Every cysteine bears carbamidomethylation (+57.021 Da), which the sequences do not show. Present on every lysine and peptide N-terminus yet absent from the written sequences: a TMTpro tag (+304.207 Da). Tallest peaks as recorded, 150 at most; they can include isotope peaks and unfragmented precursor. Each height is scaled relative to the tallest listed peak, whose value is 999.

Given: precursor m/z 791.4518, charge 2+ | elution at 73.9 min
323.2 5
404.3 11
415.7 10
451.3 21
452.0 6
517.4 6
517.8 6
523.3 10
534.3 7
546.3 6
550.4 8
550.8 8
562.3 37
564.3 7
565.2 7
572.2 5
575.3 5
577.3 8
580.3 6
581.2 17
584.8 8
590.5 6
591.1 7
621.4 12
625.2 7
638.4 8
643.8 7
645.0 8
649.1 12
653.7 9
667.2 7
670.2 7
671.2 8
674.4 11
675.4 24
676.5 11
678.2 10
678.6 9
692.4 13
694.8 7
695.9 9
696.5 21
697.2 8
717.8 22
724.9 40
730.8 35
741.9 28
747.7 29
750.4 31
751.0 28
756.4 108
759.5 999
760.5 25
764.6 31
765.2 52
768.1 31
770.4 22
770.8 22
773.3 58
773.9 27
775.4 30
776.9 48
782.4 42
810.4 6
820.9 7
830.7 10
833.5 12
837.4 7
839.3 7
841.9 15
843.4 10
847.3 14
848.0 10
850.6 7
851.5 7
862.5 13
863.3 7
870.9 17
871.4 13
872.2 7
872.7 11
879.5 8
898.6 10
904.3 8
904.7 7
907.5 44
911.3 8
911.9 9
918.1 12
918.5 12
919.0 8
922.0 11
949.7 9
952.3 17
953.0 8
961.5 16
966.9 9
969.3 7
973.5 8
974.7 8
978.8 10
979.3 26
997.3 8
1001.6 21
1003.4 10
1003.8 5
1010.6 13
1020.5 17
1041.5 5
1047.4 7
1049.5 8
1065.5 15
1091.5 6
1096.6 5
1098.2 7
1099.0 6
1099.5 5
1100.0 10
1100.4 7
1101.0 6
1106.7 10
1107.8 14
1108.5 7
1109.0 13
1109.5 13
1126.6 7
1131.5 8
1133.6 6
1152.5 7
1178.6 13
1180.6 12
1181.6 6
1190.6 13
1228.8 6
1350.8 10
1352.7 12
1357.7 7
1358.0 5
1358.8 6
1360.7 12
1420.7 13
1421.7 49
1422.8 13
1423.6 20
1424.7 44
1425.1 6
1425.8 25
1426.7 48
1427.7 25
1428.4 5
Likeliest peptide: SGIISASM[Oxidation]LGLGR, 90%
Calculated monoisotopic mass: 1580.8881 Da | Matched intensity: 5% | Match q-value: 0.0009 | Protein match: Phosphate transport system permease protein (KY5_3810, A0A291QB87) | Residues: 246-258 | Protein's organism: Streptomyces formicae | Precursor neutral mass: 1580.889 Da
Assigned peaks:
562.3	b3
675.4	b4
676.5	b4 isotope
782.4	precursor-H2O++
907.5	y9

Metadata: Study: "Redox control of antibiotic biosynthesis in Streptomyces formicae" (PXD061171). The sample derives from Streptomyces formicae. Conditions of this sample: material: whole-cell biomass; medium: SFM agar; time: 5 days growth. The protease here was trypsin. Fragment spectra were generated by CID and measured on Orbitrap Eclipse. Fragments were measured at unit resolution, so match them within 0.5 m/z.